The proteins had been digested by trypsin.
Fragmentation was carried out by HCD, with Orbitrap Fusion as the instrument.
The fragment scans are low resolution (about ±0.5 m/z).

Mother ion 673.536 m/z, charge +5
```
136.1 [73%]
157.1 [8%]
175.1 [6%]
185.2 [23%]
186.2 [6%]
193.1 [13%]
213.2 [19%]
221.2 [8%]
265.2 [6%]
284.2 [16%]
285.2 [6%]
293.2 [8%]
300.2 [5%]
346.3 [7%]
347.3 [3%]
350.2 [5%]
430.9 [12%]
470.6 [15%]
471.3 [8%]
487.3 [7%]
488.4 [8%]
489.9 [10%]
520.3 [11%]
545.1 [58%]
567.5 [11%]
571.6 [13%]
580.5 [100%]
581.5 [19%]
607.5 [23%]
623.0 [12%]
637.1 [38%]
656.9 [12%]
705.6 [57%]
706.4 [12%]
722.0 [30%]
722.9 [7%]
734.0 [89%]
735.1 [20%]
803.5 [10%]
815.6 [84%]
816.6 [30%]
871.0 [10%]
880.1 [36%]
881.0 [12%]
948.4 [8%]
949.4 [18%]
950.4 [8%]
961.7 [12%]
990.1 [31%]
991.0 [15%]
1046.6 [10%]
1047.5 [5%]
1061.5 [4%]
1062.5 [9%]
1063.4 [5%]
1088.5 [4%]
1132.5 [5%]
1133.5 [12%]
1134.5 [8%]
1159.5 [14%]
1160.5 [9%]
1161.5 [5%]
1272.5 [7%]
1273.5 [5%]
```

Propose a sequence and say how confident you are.
IAGHHSQEIDAILGYEYGPVAVHRDDMITR (prob. 99%)

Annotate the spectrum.
| m/z | ion |
|---|---|
| 175.1 | y1 |
| 520.3 | y4 |
| 607.5 | y10++ |
| 656.9 | y11++ |
| 705.6 | y12++ |
| 734.0 | y13++ |
| 815.6 | y14++ |
| 880.1 | y15++ |
| 961.7 | y16++ |
| 990.1 | y17++ |
| 1046.6 | y18++ |
| 185.2 | b2 |
| 430.9 | b8++ |
| 487.3 | b9++ |
| 1088.5 | b10 |
| 545.1 | b10++ |
| 1159.5 | b11 |
| 580.5 | b11++ |
| 1272.5 | b12 |
| 637.1 | b12++ |
| 722.0 | b14++ |
| 803.5 | b15++ |
| 949.4 | b17++ |
| 871.0 | y15-H2O++ |
| 157.1 | a2 or y1-H2O |
| 136.1 | imm(Y) |
| 1160.5 | b11 13C |
| 1273.5 | b12 13C |

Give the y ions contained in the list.
y1, y4, y10, y11, y12, y13, y14, y15, y16, y17 and y18.

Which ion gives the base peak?
m/z 580.5 represents b11++, namely the first 11 residues (IAGHHSQEIDA), charge 2+.

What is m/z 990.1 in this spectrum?
m/z 990.1 is y17++: the last 17 residues (GYEYGPVAVHRDDMITR), charge 2+.

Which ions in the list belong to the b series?
b2, b8, b9, b10, b11, b12, b14, b15 and b17.